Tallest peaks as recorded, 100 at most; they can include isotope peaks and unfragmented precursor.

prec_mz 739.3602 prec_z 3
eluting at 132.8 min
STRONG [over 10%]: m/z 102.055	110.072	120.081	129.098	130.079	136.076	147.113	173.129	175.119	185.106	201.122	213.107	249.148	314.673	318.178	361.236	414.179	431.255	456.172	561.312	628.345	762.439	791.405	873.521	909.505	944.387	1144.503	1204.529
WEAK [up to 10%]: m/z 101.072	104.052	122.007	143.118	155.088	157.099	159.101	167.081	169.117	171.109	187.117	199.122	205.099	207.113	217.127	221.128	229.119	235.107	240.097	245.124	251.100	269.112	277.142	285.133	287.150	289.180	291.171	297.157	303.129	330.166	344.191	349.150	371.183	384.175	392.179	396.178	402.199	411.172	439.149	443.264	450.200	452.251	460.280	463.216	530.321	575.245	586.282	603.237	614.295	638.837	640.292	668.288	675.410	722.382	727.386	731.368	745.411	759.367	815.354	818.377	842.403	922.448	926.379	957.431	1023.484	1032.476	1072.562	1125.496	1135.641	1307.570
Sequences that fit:
1) SLEFHFGPNDYFSNTVLTK: near certain, 99%
Mods: none; Chemical formula: C103H146N24O31; Bonds covered: 9 of 18; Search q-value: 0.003; Species: Gallus gallus; Precursor neutral mass: 2215.059 Da; Stretches of unproven order: S1-L2, F4-H5, F6-G7, P8-D10, N14-T18
Annotation:
  147.113 y1
  675.410 y6
  762.439 y7
  909.505 y8
  1072.562 y9
  201.122 b2
  330.166 b3
  614.295 b5
  818.377 b7
  1144.503 b10
  1307.570 b11
  745.411 y7-NH3
  173.129 a2
  205.099 internal FG
  207.113 internal FS-CO
  235.107 internal FS
  285.133 internal FH
  303.129 internal SNT
  349.150 internal FSN
  402.199 internal SNTV
  414.179 internal EFH
  450.200 internal FSNT
  102.055 immonium E
  110.072 immonium H
  120.081 immonium F
  136.076 immonium Y

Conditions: The biological source of the sample is Gallus gallus. Sample details: strain: specific-pathogen-free White Leghorn; material: spleen; time: 4 days post-infection. The peptides come from proteins digested with trypsin. The mass spectrometer was Q Exactive.